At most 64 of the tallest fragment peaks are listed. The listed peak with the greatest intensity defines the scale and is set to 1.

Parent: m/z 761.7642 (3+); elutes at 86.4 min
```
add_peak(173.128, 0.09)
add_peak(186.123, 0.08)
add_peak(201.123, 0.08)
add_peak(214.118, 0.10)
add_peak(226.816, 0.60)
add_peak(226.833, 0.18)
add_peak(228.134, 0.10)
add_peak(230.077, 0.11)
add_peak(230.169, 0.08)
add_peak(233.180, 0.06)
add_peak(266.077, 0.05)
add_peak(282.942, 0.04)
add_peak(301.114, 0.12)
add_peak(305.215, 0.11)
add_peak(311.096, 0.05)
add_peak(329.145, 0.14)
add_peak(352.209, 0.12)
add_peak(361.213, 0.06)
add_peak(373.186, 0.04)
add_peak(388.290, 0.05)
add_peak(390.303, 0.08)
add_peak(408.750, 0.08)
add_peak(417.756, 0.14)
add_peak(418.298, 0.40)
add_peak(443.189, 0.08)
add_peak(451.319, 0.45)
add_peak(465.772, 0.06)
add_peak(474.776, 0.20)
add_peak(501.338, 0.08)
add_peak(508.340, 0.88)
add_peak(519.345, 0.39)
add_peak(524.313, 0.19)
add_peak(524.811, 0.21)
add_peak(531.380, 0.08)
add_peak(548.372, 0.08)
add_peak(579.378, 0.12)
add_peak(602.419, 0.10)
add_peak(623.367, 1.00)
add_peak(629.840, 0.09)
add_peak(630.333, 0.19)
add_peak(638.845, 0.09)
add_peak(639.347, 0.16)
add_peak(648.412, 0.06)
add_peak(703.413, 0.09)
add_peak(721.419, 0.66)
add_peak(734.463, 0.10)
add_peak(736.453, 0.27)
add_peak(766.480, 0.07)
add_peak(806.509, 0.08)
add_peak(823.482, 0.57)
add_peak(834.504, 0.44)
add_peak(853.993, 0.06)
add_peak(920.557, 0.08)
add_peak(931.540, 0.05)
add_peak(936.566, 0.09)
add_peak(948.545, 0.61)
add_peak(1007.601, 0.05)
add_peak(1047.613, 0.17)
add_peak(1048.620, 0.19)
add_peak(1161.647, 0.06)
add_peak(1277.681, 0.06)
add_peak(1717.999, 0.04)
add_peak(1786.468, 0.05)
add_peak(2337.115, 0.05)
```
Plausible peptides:
- (tmtpro)-LTW(ox)LNVNDALSIDGK(tmtpro) (confidence 90%)
Molecular formula: C90[13C]14H169N21[15N]4O31
Monoisotopic mass: 2282.2767 Da
Mass error: -2.6 ppm
Matched intensity: 68%
Cleavages seen: 14 of 14
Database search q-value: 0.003
Precursor neutral mass: 2282.271 Da
Interpreted peaks:
451.319,y1
508.340,y2
623.367,y3
736.453,y4
823.482,y5
936.566,y6
1007.601,y7
418.298,b1
519.345,b2
721.419,b3
834.504,b4
948.545,b5
1047.613,b6
1161.647,b7
501.338,b2-H2O
703.413,b3-H2O
390.303,a1
806.509,a4
920.557,a5
173.128,int(LS-CO)
186.123,int(NV-CO)
201.123,int(LS)
214.118,int(NV)
228.134,int(LN)
230.077,int(ND)
301.114,int(NDA)
329.145,int(VND)
443.189,int(NVND)
305.215,intact tag
1048.620,b6 13C

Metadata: Protein digestion was performed with trypsin. Instrument = Orbitrap Fusion Lumos.